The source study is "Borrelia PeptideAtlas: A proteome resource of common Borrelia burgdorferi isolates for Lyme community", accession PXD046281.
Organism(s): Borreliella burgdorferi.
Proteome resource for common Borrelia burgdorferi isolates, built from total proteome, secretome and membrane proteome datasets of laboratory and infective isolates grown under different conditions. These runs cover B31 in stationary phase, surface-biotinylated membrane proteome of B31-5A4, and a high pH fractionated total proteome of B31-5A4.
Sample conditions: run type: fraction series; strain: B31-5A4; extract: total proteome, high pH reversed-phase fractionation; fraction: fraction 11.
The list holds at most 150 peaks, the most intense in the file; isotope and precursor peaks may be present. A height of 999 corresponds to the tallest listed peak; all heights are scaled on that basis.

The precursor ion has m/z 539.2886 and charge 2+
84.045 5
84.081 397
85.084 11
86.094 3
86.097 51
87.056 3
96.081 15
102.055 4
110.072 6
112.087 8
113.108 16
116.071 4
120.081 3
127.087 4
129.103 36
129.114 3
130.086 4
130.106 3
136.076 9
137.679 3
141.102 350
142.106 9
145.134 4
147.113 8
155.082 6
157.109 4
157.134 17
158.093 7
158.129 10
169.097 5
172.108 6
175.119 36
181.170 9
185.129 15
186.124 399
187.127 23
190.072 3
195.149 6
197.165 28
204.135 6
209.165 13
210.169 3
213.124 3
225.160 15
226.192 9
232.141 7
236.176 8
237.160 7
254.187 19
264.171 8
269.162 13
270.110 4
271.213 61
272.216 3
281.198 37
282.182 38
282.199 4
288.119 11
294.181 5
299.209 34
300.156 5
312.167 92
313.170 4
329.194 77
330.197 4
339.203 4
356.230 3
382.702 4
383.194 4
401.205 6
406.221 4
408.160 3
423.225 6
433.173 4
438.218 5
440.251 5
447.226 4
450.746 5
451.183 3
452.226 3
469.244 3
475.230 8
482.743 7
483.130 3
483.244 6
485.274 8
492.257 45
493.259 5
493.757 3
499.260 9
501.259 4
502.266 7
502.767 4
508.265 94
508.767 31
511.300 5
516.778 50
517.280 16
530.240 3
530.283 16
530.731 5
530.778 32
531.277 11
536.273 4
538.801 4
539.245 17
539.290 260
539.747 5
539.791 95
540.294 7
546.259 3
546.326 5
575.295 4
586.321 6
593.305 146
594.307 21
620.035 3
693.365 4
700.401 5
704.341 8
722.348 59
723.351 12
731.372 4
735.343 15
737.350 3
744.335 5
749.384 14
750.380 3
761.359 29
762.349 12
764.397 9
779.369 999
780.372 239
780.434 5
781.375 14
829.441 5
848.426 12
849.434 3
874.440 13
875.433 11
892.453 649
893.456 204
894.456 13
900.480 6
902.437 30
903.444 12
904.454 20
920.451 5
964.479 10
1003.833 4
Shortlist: no peptide assigned
Precursor neutral mass: 1076.563 Da